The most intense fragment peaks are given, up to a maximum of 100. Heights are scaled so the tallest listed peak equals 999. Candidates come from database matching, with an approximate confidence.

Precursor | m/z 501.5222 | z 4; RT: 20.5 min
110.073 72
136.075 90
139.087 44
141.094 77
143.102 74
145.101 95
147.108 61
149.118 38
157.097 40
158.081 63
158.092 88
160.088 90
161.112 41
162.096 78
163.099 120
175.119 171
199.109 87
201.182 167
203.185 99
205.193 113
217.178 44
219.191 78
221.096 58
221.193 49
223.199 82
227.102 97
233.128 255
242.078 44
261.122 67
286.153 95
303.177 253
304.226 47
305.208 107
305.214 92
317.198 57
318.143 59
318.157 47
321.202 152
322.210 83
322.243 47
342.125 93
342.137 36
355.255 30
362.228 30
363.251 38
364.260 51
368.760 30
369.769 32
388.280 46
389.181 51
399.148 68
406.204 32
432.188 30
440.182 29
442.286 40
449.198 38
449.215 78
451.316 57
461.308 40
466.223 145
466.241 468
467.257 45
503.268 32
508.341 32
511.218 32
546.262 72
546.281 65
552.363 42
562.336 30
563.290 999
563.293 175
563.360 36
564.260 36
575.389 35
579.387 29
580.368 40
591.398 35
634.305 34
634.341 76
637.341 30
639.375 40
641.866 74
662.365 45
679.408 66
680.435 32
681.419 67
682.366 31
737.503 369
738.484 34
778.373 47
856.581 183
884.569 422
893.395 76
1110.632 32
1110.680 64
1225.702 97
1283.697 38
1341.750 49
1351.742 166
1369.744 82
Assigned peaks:
175.119	y(1)
303.177	y(3)
466.241	y(4)
563.293	y(5)
634.341	y(6)
778.373	y(8)
893.395	y(9)
737.503	b(1)
884.569	b(2)
1110.680	b(4)
1225.702	b(5)
641.866	b(6)++
1369.744	b(7)
158.092	y(1)-NH3
286.153	y(3)-NH3
449.215	y(4)-NH3
546.262	y(5)-NH3
1351.742	b(7)-H2O
856.581	a(2)
318.143	int PYG
389.181	int APYG
399.148	int PEDG
136.075	immonium Y
305.214	whole tag
Best hit: [+304.2054]-K[+304.2054]FPEDGSAPYGAR
Confidence in the match: 0.99
Mods: an iTRAQ 8-plex tag on the N-terminus and an iTRAQ 8-plex tag on K1; Cleavages seen: 10 of 12; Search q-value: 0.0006; Protein: Fructose-1,6-bisphosphatase isozyme 2 (FBP2, A0ABI7WG32); Position in protein: 232-244; Taxon: Felis catus; Residues whose order the peaks leave open: P3-E4, G11-A12

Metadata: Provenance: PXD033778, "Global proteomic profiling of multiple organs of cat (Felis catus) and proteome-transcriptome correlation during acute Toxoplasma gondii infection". The sample derives from Felis catus. Sample conditions: time: 7 days post-infection. Cleavage enzyme: trypsin. The instrument in this experiment was TripleTOF 5600.